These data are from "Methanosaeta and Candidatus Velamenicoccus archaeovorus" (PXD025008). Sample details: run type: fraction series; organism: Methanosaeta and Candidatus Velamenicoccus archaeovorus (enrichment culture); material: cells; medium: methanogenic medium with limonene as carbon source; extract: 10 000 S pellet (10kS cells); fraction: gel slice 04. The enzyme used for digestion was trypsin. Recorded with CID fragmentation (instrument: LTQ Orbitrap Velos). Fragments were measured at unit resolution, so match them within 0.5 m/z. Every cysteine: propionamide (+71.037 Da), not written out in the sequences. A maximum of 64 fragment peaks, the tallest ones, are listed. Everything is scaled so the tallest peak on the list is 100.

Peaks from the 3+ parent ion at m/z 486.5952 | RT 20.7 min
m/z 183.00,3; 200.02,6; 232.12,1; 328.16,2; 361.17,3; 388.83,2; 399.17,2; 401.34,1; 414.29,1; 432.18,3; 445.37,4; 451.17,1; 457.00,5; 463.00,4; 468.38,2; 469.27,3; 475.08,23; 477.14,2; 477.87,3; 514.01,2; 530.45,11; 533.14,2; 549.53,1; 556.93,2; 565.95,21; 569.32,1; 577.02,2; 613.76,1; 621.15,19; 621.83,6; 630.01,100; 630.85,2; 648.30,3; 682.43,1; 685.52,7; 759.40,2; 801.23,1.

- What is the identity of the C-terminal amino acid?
  Arginine, R.

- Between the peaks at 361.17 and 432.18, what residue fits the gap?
  The difference is 71.01, which corresponds to alanine (A), residue mass 71.04.

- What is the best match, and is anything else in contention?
  AQQAGIIKDTAEGR
Conf.: very high

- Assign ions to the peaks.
  183.00 is b2-NH3 | 200.02 is b2 | 361.17 is y3 | 388.83 is y7++ | 432.18 is y4 | 445.37 is y8++ | 514.01 is b10++ | 530.45 is y10++ | 565.95 is y11++ | 621.15 is y12-H2O++ or y12-NH3++ | 630.01 is y12++ | 648.30 is y6 | 759.40 is y7-NH3

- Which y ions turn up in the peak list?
  y3, y4, y6, y7, y8, y10, y11 and y12.

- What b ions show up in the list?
  b2 and b10.

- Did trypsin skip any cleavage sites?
  1 found, after K8.